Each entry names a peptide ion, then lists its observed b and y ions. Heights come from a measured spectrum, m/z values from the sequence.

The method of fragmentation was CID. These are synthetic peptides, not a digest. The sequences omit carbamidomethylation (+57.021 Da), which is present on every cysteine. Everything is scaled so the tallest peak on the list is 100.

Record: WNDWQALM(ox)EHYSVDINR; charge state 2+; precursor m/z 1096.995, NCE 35
402.246	38	y3
416.156	5	b3
517.273	33	y4
616.341	10	y5
703.373	62	y6
730.294	10	b5
732.351	5	y12++
801.331	10	b6
866.437	67	y7
889.420	100	y14++
914.416	24	b7
946.933	38	y15++
952.917	10	b15++
1003.496	57	y8
1009.939	10	b16++
1061.451	10	b8
1132.538	43	y9
1190.494	5	b9
1279.574	52	y10
1327.552	29	b10
1392.658	33	y11
1463.695	48	y12
1490.616	38	b11
1577.648	5	b12
1591.753	14	y13
1676.716	14	b13
1791.743	29	b14
1904.827	10	b15

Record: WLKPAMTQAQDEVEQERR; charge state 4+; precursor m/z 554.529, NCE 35
166.114	5	y2++
272.816	5	y6+++
300.171	14	b2
331.220	7	y2
359.186	2	y5++
364.202	7	b6++
396.858	11	y9+++
408.720	11	y6++
414.725	16	b7++
420.537	9	y10+++
428.266	5	b3
463.224	9	y11+++
473.241	18	y7++
478.755	30	b8++
496.906	48	y12+++
514.273	11	b9++
525.318	5	b4
530.755	23	y8++
540.586	7	y13+++
594.784	73	y9++
596.355	25	b5
630.302	100	y10++
635.816	2	b11++
639.315	66	y16+++
677.009	32	y17+++
694.332	66	y11++
700.337	5	b12++
717.364	2	y5
727.396	18	b6
744.856	48	y12++
749.872	5	b13++
810.376	5	y13++
828.444	7	b7
894.421	9	y15++
956.502	2	b8

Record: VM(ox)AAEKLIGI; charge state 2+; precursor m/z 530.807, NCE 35
189.123	13	y2
247.111	15	b2
302.207	13	y3
318.148	11	b3
372.237	4	y7++
380.207	5	b7++
389.185	9	b4
407.755	3	y8++
415.292	6	y4
436.749	13	b8++
465.260	100	b9++
481.273	8	y9++
518.228	8	b5
543.386	4	y5
646.323	3	b6
672.429	14	y6
743.466	16	y7
759.407	18	b7
814.503	56	y8
872.491	42	b8
929.512	20	b9
961.539	1	y9

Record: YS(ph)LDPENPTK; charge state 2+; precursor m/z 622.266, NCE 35
331.069	9	b2
343.179	1	y6++
345.213	19	y3
444.153	2	b3
457.235	2	y8++
459.256	12	y4
540.734	1	y9++
559.180	49	b4
588.299	2	y5
685.352	100	y6
785.275	6	b6
800.378	29	y7
899.318	9	b7
913.463	14	y8
1080.461	2	y9

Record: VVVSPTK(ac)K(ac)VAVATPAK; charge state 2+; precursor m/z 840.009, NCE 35
298.213	5	b3
385.245	6	b4
482.297	2	b5
487.287	14	y5
511.816	1	b9++
548.840	1	y10++
583.345	2	b6
586.356	56	y6
596.869	1	b11++
599.364	1	y11++
647.890	49	y12++
657.393	67	y7
682.911	2	b13++
691.406	100	y13++
731.437	1	b14++
740.940	34	y14++
753.451	19	b7
756.461	27	y8
766.956	2	b15++
790.475	4	y15++
923.556	23	b8
926.567	27	y9
1022.624	36	b9
1093.662	41	b10
1096.672	7	y10
1192.730	5	b11
1197.720	4	y11
1294.773	44	y12
1364.815	1	b13
1381.805	43	y13
1480.873	5	y14
1532.905	9	b15

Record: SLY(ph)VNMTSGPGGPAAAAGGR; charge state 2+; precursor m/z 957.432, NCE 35
289.162	8	y3
360.199	17	y4
431.236	23	y5
441.233	1	y11++
444.153	28	b3
502.273	25	y6
513.260	3	y13++
543.221	18	b4
563.784	2	y14++
573.310	3	y7
629.304	5	y15++
657.264	16	b5
670.363	41	y8
686.325	4	y16++
727.385	36	y9
735.860	5	y17++
784.406	10	y10
788.305	46	b6
857.374	28	y18++
881.459	87	y11
889.353	26	b7
913.916	17	y19++
938.480	89	y12
976.385	9	b8
1025.512	100	y13
1033.406	16	b9
1126.560	89	y14
1130.459	3	b10
1187.480	8	b11
1244.502	16	b12
1257.600	34	y15
1341.554	3	b13
1371.643	54	y16
1412.592	12	b14
1470.712	26	y17
1483.629	19	b15
1554.666	14	b16
1625.703	16	b17
1682.724	4	b18
1739.746	8	b19

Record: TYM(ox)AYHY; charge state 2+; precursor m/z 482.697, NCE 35
182.081	5	y1
265.118	25	b2
319.140	9	y2
350.642	4	y5++
392.160	9	b6++
412.154	5	b3
432.173	11	y6++
553.241	28	y4
646.254	2	b5
700.276	100	y5
783.313	6	b6
863.339	2	y6

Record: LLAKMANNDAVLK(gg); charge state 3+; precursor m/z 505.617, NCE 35
227.175	11	b2
261.156	23	y1
298.213	2	b3
374.240	43	y2
426.307	2	b4
428.739	2	b8++
444.233	1	y7++
473.308	15	y3
479.751	1	y8++
486.253	29	b9++
521.771	23	b10++
544.345	10	y4
545.271	4	y9++
557.348	6	b5
571.305	32	b11++
609.319	2	y10++
627.847	7	b12++
628.385	8	b6
644.838	100	y11++
659.372	3	y5
701.380	8	y12++
742.428	2	b7
971.498	1	b9
1042.535	7	b10
1141.603	3	b11

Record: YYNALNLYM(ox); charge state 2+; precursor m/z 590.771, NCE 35
166.053	1	y1
327.134	4	b2
329.117	44	y2
441.177	12	b3
442.201	49	y3
512.214	18	b4
556.244	100	y4
625.298	81	b5
669.328	14	y5
739.341	36	b6
740.365	20	y6
852.425	25	b7
854.408	3	y7
1015.488	25	b8

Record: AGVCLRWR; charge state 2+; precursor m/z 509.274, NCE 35
175.119	17	y1
228.134	5	b3
315.695	3	y4++
361.198	35	y2
388.165	8	b4
395.711	11	y5++
445.245	11	y6++
473.756	15	y7++
501.249	100	b5
517.299	3	y3
630.383	7	y4
657.350	31	b6
790.414	6	y5
843.429	23	b7
889.482	1	y6